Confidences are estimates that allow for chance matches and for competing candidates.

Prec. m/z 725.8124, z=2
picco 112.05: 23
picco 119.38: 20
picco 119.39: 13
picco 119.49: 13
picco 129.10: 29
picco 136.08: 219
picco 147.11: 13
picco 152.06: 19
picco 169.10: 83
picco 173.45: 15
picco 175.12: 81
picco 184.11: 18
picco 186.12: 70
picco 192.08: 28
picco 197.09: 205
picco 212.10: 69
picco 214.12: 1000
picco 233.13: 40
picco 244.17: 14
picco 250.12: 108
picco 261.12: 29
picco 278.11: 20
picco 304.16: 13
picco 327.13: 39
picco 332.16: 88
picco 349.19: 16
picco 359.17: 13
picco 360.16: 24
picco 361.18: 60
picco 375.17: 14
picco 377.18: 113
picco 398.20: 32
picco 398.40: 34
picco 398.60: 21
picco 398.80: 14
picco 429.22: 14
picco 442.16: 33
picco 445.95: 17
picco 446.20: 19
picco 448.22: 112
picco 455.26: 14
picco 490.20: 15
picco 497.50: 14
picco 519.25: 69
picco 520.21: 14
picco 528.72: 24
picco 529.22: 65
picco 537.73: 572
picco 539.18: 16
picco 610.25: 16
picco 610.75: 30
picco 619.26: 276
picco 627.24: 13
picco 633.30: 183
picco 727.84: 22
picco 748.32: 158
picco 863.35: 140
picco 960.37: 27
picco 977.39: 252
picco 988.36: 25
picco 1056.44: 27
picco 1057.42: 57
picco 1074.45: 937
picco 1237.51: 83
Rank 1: VNYPNDDNASGER 0.99
Modified residues: none
Calculated mass: 1449.6120 Da
Share of listed intensity explained: 90%
Bond coverage: 11 of 12
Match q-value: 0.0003
Order not shown by the fragments: V1-N2
Fragment assignments: immonium Y 136.08, y1 175.12, internal-PN-CO 184.11, a2 186.12, b2-NH3 197.09, internal-PN 212.10, b2 214.12, internal-YP-CO 233.13, internal-NY-CO 250.12, internal-YP 261.12, internal-NY 278.11, y2 304.16, internal-PND 327.13, a3 349.19, b3-H2O 359.17, b3-NH3 360.16, y3 361.18, internal-NYP 375.17, b3 377.18, internal-PNDD 442.16, y4 448.22, internal-YPND 490.20, y5 519.25, y10-H2O^2 528.72, y10-NH3^2 529.22, y10^2 537.73, y11-H2O^2 610.25, y11-NH3^2 610.75, y11^2 619.26, internal-PNDDNA 627.24, y6 633.30, y7 748.32, y8 863.35, y9-NH3 960.37, y9 977.39, y10-H2O 1056.44, y10-NH3 1057.42, y10 1074.45, y11 1237.51

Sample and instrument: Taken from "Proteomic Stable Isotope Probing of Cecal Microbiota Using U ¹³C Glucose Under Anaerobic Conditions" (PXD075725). The sample: organism: mouse cecal microbiota; treatment: 100% U-13C glucose labelling; medium: deoxygenated M9 medium with 0.3 g/L sodium thioglycolate; setting: anaerobic incubation. The proteins had been digested by trypsin. Instrument: Orbitrap Fusion Lumos; fragmentation: HCD.